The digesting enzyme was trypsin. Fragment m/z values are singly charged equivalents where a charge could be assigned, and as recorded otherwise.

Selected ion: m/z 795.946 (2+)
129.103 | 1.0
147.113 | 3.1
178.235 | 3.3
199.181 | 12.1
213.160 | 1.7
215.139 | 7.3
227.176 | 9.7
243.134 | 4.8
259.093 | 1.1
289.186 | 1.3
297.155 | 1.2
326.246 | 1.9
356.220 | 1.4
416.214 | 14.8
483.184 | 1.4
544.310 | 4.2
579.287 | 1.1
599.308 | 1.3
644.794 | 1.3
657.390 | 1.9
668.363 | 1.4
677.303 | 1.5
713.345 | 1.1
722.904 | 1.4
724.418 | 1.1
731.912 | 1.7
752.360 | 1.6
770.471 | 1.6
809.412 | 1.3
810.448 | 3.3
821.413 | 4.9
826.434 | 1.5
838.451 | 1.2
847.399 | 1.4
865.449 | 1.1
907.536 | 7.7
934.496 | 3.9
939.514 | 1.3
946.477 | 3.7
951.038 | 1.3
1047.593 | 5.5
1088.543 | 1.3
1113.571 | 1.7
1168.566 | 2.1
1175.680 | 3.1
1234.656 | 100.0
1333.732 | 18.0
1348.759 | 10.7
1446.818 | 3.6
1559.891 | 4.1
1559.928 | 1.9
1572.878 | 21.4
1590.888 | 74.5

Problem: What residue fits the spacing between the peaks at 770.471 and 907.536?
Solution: The match is histidine (H): gap 137.065, residue mass 137.059.

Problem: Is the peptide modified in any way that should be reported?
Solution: No, none to report.

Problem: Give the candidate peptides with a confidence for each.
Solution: EIINDVHILKPGDK
Estimated confidence: very strong

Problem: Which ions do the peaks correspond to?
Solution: [(1590.89, "precursor"), (416.21, "y4"), (1348.76, "y12"), (907.54, "y8"), (215.14, "a2"), (1047.59, "b9"), (821.41, "b7"), (243.13, "b2"), (544.31, "y5"), (934.50, "b8"), (1175.68, "b10"), (147.11, "y1"), (657.39, "y6"), (770.47, "y7"), (356.22, "b3"), (722.90, "b13++"), (129.10, "y1-H2O")]

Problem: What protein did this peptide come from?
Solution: 60S acidic ribosomal protein P0 (LOC118262435, Q8WQJ2, Spodoptera frugiperda), residues 153 to 166; it is shared, with other genes numbering 1.

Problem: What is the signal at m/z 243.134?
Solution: m/z 243.134 represents b2, namely the first 2 residues (EI), charge 1+.

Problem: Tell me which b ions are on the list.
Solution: b2, b3, b7, b8, b9, b10 and b13.

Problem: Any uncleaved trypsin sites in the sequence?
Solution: Missed cleavages: none.